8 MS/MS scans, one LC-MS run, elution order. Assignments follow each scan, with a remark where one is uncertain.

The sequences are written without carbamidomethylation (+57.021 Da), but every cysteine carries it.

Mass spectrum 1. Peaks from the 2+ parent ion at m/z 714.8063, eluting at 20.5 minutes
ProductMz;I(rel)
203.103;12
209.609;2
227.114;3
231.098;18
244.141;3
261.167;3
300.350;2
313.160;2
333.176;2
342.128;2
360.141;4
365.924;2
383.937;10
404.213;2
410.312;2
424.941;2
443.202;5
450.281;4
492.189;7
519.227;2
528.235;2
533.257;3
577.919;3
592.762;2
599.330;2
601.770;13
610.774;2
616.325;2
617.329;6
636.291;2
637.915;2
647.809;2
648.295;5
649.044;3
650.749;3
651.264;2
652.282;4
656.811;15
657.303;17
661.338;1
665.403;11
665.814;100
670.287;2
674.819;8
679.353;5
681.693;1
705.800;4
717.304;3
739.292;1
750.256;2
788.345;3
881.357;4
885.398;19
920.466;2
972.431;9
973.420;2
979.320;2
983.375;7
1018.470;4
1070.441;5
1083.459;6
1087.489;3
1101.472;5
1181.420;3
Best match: SRS[Phospho]HSDNDRFK
ID confidence: very likely
Runners-up: none in contention
Ions assigned: 227.11 (b2-NH3), 244.14 (b2), 313.16 (b3-H3PO4), 450.28 (y3), 519.23 (b9-H3PO4²⁺), 592.76 (b10-H3PO4²⁺), 652.28 (b6-H3PO4), 661.34 (y5-H2O), 665.81 (precursor-H3PO4²⁺), 679.35 (y5), 705.80 (precursor-H2O²⁺), 750.26 (b6), 881.36 (b8-H3PO4), 979.32 (b8), 1018.47 (y8), 1087.49 (y9-H3PO4)

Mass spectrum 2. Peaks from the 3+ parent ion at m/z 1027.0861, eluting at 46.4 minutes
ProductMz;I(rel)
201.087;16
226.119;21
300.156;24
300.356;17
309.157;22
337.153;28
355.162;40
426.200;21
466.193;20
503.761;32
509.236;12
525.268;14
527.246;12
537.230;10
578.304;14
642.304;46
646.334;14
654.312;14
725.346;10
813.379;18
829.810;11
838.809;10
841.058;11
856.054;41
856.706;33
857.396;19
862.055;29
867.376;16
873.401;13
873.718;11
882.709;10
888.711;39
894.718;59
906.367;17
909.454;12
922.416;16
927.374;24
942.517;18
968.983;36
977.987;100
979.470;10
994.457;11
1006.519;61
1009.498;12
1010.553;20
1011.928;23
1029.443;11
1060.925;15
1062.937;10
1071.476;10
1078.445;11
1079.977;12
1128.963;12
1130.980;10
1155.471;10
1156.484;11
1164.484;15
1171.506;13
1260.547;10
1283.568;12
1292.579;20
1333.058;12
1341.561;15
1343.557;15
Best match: VAEPGAEATSSTGEES[Phospho]GS[Phospho]EHPPAVPM[Oxidation]HNK
ID confidence: long shot
Runners-up: VAEPGAEATS[Phospho]STGEESGS[Phospho]EHPPAVPM[Oxidation]HNK - long shot; VAEPGAEATS[Phospho]STGEES[Phospho]GSEHPPAVPM[Oxidation]HNK - long shot; VAEPGAEATSS[Phospho]TGEESGS[Phospho]EHPPAVPM[Oxidation]HNK - long shot
The peaks do not settle the modification site.
Ions assigned for the leading candidate: 226.12 (int(PGA)), 300.16 (b3), 355.16 (int(AEPG)), 426.20 (int(PGAEA)), 503.76 (y9²⁺), 525.27 (b6), 527.25 (int(PGAEAT)), 578.30 (y5-CH4SO), 642.30 (y5), 654.31 (b7), 725.35 (b8), 909.45 (y8), 927.37 (y26³⁺), 942.52 (y9-CH4SO), 1006.52 (y9), 1078.45 (y20-H3PO4²⁺), 1128.96 (y21-H3PO4²⁺), 1164.48 (y22-H3PO4²⁺), 1341.56 (y26-H3PO4²⁺)

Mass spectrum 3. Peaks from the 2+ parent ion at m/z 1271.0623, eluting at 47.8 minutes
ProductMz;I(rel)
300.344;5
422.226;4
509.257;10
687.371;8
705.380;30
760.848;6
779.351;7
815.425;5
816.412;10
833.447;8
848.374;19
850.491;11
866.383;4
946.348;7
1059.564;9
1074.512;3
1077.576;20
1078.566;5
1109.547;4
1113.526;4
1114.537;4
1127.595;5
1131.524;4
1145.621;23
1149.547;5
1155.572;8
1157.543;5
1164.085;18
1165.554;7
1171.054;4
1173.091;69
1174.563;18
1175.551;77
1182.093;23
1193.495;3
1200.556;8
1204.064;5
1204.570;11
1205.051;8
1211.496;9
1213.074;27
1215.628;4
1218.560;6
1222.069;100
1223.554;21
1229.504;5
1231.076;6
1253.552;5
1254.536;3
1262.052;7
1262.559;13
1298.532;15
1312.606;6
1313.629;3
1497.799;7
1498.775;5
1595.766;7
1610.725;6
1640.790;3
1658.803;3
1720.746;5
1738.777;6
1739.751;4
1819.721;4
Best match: FMEQSRS[Phospho]PSVS[Phospho]PSKQPVSTSSK
ID confidence: very likely
Runners-up: none in contention
Ions assigned: 422.23 (y4), 509.26 (y5), 687.37 (y7-H2O), 705.38 (y7), 779.35 (b6), 815.43 (y8-H2O), 816.41 (y8-NH3), 833.45 (y8), 848.37 (b7-H3PO4), 946.35 (b7), 1127.60 (y11-H2O), 1131.52 (b10-H3PO4), 1145.62 (y11), 1211.50 (b10-H2O), 1222.07 (precursor-H3PO4²⁺), 1229.50 (b10), 1262.05 (precursor-H2O²⁺), 1262.56 (precursor-NH3²⁺), 1298.53 (b11-H3PO4), 1312.61 (y12), 1497.80 (y15-H3PO4), 1595.77 (y15), 1610.73 (b14-H3PO4), 1738.78 (b15-H3PO4), 1819.72 (b15-NH3)

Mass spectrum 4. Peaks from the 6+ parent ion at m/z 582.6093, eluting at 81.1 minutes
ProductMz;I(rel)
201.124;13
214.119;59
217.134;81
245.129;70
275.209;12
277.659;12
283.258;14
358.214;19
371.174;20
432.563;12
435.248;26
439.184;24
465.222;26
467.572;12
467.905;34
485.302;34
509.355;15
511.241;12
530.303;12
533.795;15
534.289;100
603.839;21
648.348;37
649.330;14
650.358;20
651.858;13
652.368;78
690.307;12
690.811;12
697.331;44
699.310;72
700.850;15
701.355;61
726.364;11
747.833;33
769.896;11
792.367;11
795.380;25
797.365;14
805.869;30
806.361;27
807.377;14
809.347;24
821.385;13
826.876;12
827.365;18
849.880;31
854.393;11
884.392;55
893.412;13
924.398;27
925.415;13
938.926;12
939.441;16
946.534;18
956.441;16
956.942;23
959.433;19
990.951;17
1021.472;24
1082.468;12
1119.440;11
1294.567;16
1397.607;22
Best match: NVDSLSAPHNHPPEDPFGSVPFISHSGS[Phospho]PEKK
ID confidence: toss-up
Runners-up: NVDSLSAPHNHPPEDPFGSVPFISHS[Phospho]GSPEKK - long shot; NVDSLSAPHNHPPEDPFGSVPFIS[Phospho]HSGSPEKK - long shot
The peaks do not settle the modification site.
Ions assigned for the leading candidate: 214.12 (b2), 275.21 (y2), 465.22 (y12³⁺), 648.35 (y12-H3PO4²⁺), 697.33 (y12²⁺), 805.87 (b15²⁺), 854.39 (b16²⁺), 956.44 (b18²⁺), 956.94 (b18²⁺ 13C), 990.95 (b19-H2O²⁺)

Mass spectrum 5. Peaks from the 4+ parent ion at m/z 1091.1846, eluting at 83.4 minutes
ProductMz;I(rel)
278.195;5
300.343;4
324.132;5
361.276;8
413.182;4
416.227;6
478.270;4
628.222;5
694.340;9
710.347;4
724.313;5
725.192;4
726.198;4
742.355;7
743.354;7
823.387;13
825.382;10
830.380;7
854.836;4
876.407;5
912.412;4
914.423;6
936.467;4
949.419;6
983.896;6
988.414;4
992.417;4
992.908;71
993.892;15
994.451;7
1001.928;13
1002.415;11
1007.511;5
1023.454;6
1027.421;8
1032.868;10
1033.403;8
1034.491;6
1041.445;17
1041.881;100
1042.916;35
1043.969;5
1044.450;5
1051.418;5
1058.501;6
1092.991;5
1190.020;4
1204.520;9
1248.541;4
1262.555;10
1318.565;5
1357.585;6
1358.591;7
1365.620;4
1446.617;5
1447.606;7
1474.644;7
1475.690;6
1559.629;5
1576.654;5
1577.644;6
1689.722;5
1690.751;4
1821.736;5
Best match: HSTSPSLDSEYNEELNEDDS[Phospho]QS[Phospho]DEKDQDAIETDAM[Oxidation]IK
ID confidence: very likely
Runners-up: none in contention
Ions assigned: 413.18 (b4), 478.27 (y4), 694.34 (y6), 710.35 (b7), 724.31 (b13²⁺), 823.39 (y7), 825.38 (b8), 912.41 (b9), 936.47 (y8), 1007.51 (y9), 1023.45 (b10-H2O), 1041.45 (b10), 1051.42 (y18-H3PO4²⁺), 1204.52 (b11), 1318.57 (b12), 1365.62 (y12), 1447.61 (b13), 1475.69 (y13-H2O), 1559.63 (b14-NH3), 1576.65 (b14), 1689.72 (b15)

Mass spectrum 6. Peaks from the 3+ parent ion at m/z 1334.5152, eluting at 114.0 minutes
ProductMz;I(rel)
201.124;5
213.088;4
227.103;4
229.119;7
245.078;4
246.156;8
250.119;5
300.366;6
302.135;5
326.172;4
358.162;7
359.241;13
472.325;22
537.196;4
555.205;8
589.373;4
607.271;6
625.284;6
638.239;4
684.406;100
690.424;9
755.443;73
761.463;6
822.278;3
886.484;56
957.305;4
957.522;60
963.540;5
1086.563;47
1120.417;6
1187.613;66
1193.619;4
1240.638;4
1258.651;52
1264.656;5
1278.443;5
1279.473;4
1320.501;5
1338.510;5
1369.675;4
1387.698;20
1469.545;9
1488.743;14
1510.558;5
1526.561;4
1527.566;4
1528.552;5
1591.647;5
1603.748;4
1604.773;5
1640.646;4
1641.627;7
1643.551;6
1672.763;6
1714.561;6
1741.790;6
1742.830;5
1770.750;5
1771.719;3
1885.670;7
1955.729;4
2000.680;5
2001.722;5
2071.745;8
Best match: IDEPSTPY[Phospho]HSMMGDDEDACS[Phospho]DTEATEAMAPDILAR
ID confidence: toss-up
Runners-up: IDEPST[Phospho]PYHSMMGDDEDACS[Phospho]DTEATEAMAPDILAR - long shot; IDEPS[Phospho]TPYHSMMGDDEDACS[Phospho]DTEATEAMAPDILAR - long shot
The peaks do not settle the modification site.
Ions assigned for the leading candidate: 201.12 (a2), 213.09 (int(PD)), 227.10 (int(EP)), 229.12 (b2), 245.08 (int(DE)), 246.16 (y2), 302.14 (int(TEA)), 326.17 (int(PDI)), 358.16 (b3), 359.24 (y3), 472.33 (y4), 625.28 (b6-H2O), 684.41 (y6), 755.44 (y7), 886.48 (y8), 957.52 (y9), 1086.56 (y10), 1187.61 (y11), 1240.64 (y12-H2O), 1258.65 (y12), 1320.50 (b11-H2O), 1338.51 (b11), 1369.68 (y13-H2O), 1387.70 (y13), 1469.55 (b12), 1488.74 (y14), 1526.56 (b13), 1527.57 (b13 13C), 1770.75 (y16), 1885.67 (b16), 2000.68 (b17), 2071.75 (b18)

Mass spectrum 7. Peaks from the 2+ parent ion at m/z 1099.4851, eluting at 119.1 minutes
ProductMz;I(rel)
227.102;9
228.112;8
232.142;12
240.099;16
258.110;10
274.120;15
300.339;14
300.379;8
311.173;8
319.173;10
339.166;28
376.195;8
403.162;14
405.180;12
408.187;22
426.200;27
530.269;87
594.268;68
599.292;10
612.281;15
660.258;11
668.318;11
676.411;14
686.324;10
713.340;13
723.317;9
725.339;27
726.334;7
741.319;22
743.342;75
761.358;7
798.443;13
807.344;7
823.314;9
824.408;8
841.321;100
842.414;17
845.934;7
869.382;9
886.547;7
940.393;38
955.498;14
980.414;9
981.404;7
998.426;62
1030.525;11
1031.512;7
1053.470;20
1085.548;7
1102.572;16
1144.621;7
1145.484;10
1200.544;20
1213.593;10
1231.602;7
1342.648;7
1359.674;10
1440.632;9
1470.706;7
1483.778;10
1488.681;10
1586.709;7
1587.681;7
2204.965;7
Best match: [Gln->pyro-Glu]-QQVSWEQEFLVGSS[Phospho]PGGSGR
ID confidence: near certain
Runners-up: none in contention
Ions assigned: 232.14 (y2), 240.10 (b2), 258.11 (int(EQ)), 274.12 (int(SW)), 311.17 (a3), 319.17 (y3), 339.17 (b3), 376.20 (y4), 403.16 (int(SWE)), 405.18 (int(QEF)), 408.19 (b4-H2O), 426.20 (b4), 530.27 (y6), 594.27 (b5-H2O), 599.29 (y7-H3PO4), 612.28 (b5), 686.32 (y8-H3PO4), 723.32 (b6-H2O), 741.32 (b6), 743.34 (y9-H3PO4), 823.31 (y9-H2O), 841.32 (y9), 842.41 (y10-H3PO4), 869.38 (b7), 940.39 (y10), 955.50 (y11-H3PO4), 980.41 (b8-H2O), 981.40 (b8-NH3), 998.43 (b8), 1053.47 (y11), 1102.57 (y12-H3PO4), 1145.48 (b9), 1200.54 (y12), 1231.60 (y13-H3PO4), 1359.67 (y14-H3PO4), 1440.63 (y14-NH3)

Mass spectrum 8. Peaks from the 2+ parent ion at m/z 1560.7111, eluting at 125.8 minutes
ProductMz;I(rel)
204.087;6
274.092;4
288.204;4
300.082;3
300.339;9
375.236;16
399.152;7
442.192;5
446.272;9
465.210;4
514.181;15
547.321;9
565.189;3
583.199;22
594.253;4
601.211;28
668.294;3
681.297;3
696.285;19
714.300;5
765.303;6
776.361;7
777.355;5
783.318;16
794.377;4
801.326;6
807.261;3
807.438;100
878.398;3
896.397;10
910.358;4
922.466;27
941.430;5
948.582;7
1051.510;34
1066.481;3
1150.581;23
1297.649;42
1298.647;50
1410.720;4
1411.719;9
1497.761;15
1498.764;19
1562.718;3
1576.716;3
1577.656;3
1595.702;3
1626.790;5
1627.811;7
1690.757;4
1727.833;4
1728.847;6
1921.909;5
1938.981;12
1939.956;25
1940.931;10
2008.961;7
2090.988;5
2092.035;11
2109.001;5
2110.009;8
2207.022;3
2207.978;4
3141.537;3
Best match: [Gln->pyro-Glu]-QTADDSLSLTS[Phospho]PNTESIFVEDPYTASLR
ID confidence: likely
Runners-up: [Gln->pyro-Glu]-QTADDSLSLT[Phospho]SPNTESIFVEDPYTASLR - long shot
The peaks do not settle the modification site.
Ions assigned for the leading candidate: 288.20 (y2), 375.24 (y3), 399.15 (b4), 442.19 (int(PNTE)), 446.27 (y4), 514.18 (b5), 547.32 (y5), 583.20 (b6-H2O), 601.21 (b6), 696.29 (b7-H2O), 714.30 (b7), 783.32 (b8-H2O), 801.33 (b8), 807.44 (y7), 896.40 (b9-H2O), 922.47 (y8), 1051.51 (y9), 1150.58 (y10), 1297.65 (y11), 1298.65 (y11 13C), 1410.72 (y12), 1497.76 (y13), 1498.76 (y13 13C), 1626.79 (y14), 1727.83 (y15), 1728.85 (y15 13C), 1921.91 (y17-NH3), 2109.00 (y19-H3PO4), 2110.01 (y19-H3PO4 13C), 2207.02 (y19)

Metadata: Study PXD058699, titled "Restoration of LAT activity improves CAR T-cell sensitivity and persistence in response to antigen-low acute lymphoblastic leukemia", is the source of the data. This sample is of Homo sapiens origin. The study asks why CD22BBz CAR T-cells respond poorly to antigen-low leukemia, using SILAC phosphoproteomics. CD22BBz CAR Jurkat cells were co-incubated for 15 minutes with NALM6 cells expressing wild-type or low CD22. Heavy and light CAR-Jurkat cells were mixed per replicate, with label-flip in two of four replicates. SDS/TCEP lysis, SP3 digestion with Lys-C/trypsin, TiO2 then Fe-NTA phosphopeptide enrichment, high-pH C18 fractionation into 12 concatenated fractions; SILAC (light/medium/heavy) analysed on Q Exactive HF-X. Experimental condition: strain: Jurkat (CD22BBz CAR clone) co-incubated with NALM6; material: cells; time: 15 min co-incubation; extract: phosphopeptides (TiO2 and Fe-NTA enrichment); fraction: high pH fraction 11. Proteolysis was carried out with trypsin. Note that the data were acquired on Q Exactive HF-X with HCD fragmentation.